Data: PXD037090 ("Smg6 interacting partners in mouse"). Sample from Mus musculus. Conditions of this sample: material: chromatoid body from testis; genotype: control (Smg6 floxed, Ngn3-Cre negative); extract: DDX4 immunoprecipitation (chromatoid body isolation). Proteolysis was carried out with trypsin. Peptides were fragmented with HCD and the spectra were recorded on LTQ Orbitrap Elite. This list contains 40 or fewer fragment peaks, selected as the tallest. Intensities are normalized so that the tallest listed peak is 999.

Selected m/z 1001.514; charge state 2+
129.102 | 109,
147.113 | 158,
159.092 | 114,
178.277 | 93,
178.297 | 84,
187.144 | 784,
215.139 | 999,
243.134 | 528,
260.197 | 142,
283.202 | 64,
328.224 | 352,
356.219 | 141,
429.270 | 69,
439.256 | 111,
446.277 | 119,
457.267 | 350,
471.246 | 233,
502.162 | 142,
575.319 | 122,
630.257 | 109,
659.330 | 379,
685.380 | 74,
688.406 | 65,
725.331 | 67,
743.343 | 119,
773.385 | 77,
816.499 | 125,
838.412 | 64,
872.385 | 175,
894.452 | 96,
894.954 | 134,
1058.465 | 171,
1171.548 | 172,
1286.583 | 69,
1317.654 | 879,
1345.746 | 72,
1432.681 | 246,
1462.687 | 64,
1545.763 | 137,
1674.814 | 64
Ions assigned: y1-H2O = 129.102; y1 = 147.113; imm W = 159.092; a2 = 187.144; b2 = 215.139; internal LE = 243.134; y2 = 260.197; b3 = 328.224; internal ILE = 356.219; a4 = 429.270; b4-H2O = 439.256; y3 = 446.277; b4 = 457.267; internal LELD = 471.246; internal DPC[Carbamidomethyl]E = 502.162; y4 = 575.319; internal PC[Carbamidomethyl]EDK = 630.257; y10(2+) = 659.330; b6 = 685.380; y5 = 688.406; internal PC[Carbamidomethyl]EDKI = 743.343; y12(2+) = 773.385; y6 = 816.499; y14(2+) = 894.452; y14(2+) iso1 = 894.954; y10 = 1317.654; y11 = 1432.681; y12 = 1545.763; y13 = 1674.814
Best hit: TILELDPC[Carbamidomethyl]EDKIEWIK
Conf.: confident
Molecular formula: C90H144N20O29S
Monoisotopic mass: 2001.0129 Da
Bonds covered: 11 of 15
From protein: Ropporin-1-like protein (Ropn1l, Q9EQ00)
Taxon: Mus musculus
Measured neutral mass: 2001.013 Da
Stretches of unproven order: T1-I2, P7-D10